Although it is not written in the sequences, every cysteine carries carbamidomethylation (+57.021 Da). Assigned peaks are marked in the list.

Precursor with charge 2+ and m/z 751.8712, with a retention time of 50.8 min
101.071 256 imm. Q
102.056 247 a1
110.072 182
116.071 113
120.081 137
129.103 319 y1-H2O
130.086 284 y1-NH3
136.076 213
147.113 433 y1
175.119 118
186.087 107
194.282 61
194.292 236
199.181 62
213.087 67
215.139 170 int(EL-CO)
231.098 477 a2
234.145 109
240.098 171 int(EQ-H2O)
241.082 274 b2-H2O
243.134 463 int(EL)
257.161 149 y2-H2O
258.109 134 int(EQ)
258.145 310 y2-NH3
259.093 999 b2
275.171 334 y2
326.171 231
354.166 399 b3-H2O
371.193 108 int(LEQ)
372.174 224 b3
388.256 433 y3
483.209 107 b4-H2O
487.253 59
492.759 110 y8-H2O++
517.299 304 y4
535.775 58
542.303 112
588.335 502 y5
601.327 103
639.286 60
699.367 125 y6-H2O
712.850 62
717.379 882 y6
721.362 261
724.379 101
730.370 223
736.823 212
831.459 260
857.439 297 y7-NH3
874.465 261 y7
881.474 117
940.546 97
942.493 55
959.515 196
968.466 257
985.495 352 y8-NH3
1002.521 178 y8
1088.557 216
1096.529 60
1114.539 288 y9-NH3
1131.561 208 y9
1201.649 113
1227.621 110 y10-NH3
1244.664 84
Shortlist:
  EELEQR(+0.98)EAELQK - very strong, 99%
Monoisotopic mass: 1501.7260 Da | Precursor error: +1.2 ppm | Intensity explained: 70% | Source protein: Eukaryotic translation initiation factor 3 subunit A (EIF3A, Q14152) | Position in protein: 592-603 | Taxon: Homo sapiens | Measured neutral mass: 1501.728 Da | Stretches of unproven order: none

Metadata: Biological source: Homo sapiens. The sample: material: saliva; clinical group: healthy; fraction: 3. The peptides result from digestion with trypsin. Ions fragmented via HCD.